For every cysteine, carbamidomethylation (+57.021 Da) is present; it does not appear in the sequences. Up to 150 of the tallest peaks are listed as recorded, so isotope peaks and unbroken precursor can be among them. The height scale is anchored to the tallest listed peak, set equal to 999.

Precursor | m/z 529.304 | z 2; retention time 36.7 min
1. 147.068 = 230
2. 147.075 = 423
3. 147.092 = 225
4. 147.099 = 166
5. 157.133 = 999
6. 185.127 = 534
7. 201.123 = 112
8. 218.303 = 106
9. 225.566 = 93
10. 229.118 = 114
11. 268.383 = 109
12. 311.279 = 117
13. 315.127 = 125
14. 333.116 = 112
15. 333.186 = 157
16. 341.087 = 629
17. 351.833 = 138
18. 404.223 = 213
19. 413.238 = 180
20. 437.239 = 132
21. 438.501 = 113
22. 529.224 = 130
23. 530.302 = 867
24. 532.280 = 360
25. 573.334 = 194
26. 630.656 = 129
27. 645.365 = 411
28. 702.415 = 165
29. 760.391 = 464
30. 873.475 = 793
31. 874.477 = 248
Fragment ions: 157.13 is a(2); 185.13 is b(2); 201.12 is int(LD-CO); 229.12 is int(LD); 333.19 is y(3); 404.22 is y(4); 413.24 is b(4); 437.24 is y(8)++; 532.28 is y(5); 645.37 is y(6); 760.39 is y(7); 873.48 is y(8); 874.48 is y(8) 13C
Proposed sequence: AILDLQAASR
Estimated probability: 99%
Also possible: none
Mods: none; Formula: C45H80N14O15; Intensity explained: 54%; Bond coverage: 6 of 9; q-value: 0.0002; Residues whose order the peaks leave open: A1-I2, A8-R10

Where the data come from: The sample was digested using trypsin. Instrument and fragmentation method: Orbitrap Fusion Lumos, HCD.